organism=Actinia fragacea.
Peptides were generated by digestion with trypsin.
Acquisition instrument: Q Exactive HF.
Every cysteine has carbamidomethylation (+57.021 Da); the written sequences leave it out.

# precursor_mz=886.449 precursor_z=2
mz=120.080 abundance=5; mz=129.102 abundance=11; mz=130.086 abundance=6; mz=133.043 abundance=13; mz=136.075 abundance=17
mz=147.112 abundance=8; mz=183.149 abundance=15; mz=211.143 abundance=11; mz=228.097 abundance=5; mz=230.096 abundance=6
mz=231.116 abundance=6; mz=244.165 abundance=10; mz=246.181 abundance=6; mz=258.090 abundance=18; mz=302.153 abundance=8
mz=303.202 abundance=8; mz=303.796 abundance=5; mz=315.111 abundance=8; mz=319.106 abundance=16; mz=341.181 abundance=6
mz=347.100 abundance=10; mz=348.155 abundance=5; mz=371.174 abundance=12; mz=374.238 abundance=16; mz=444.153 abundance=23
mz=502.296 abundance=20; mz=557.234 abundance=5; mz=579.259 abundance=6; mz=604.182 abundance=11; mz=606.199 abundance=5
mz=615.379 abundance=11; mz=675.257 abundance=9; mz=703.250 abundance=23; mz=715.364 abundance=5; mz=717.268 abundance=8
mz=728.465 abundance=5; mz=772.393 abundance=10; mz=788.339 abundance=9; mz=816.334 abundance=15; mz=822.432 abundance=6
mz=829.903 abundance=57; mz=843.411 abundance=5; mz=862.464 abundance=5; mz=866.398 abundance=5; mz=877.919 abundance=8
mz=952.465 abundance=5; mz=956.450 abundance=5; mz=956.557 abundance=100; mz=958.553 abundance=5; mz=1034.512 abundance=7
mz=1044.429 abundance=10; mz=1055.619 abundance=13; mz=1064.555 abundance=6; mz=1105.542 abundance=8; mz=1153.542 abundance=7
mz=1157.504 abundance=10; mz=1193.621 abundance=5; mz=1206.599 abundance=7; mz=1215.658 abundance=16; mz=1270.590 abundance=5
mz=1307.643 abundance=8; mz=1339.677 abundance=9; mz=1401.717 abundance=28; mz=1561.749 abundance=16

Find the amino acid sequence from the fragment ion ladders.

For the precursor at m/z 886.449 in charge state 2+, the neutral mass is 1770.883 Da.

y ions: C-terminus first, starting mass water plus a proton (19.018):
y1 147.112: +128.094 = K
y2 246.181: +99.069 = V
y3 303.202: +57.021 = G
y4 374.238: +71.036 = A
y5 502.296: +128.058 = Q
y6 615.379: +113.083 = L/I
y7 728.465: +113.086 = L/I
y9 956.557: +228.092 = maybe D + L/I, or E + V, or M + P, or N + N; order not shown
y10 1055.619: +99.062 = V
y11 1215.658: +160.039 = C(+57.02)
y13 1401.717: +186.059 = maybe A + D, or E + G; order not shown
y14 1561.749: +160.032 = C(+57.02)
Subtract the last y ion from the whole peptide (MH+): 210.14 = maybe L/I + P; order not shown

Stepping through the b ions from the N-terminus, beginning from a proton (1.007):
b2 211.143: +210.136 = maybe L/I + P; order not shown
b3 371.174: +160.031 = C(+57.02)
b? 557.234: +186.060 = maybe W, or A + D, or E + G; order not shown
b? 717.268: +160.034 = C(+57.02)
b? 816.334: +99.066 = V
b? 1044.429: +228.095 = maybe D + L/I, or E + V, or M + P, or N + N; order not shown
b? 1157.504: +113.075 = L/I
b? 1270.590: +113.086 = L/I

The steps fix <210.136>C<186.060>CV<228.095>LLQAGVK, where a mass stands for residues that they leave open. I and L are not distinguished.

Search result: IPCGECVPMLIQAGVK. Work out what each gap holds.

IP weighs 210.137, for the gap of 210.136.
GE weighs 186.064, for the gap of 186.060.
PM weighs 228.093, for the gap of 228.095.
Its calculated mass is 1770.883 Da, and the precursor gives 1770.883.

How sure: firm, 99%
Annotated peaks: 956.56 (y9+), 829.90 (y15++), 1401.72 (y13+), 444.15 (internal PCGE), 703.25 (internal PCGECV), 502.30 (y5+), 258.09 (internal PC), 1561.75 (y14+), 374.24 (y4+), 1215.66 (y11+), 183.15 (a2+), 816.33 (b7+), 1055.62 (y10+), 133.04 (immonium C(cam)), 371.17 (b3+), 615.38 (y6+), 211.14 (b2+), 129.10 (y1-H2O+), 604.18 (internal PCGEC), 347.10 (internal CGE), 1044.43 (b9+), 1157.50 (b10+), 788.34 (a7+), 147.11 (y1+), 303.20 (y3+), 315.11 (internal PCG), 717.27 (b6+), 230.10 (internal PC-CO), 246.18 (y2+), 130.09 (y1-NH3+), 728.47 (y7+), 1270.59 (b11+), 557.23 (b5+)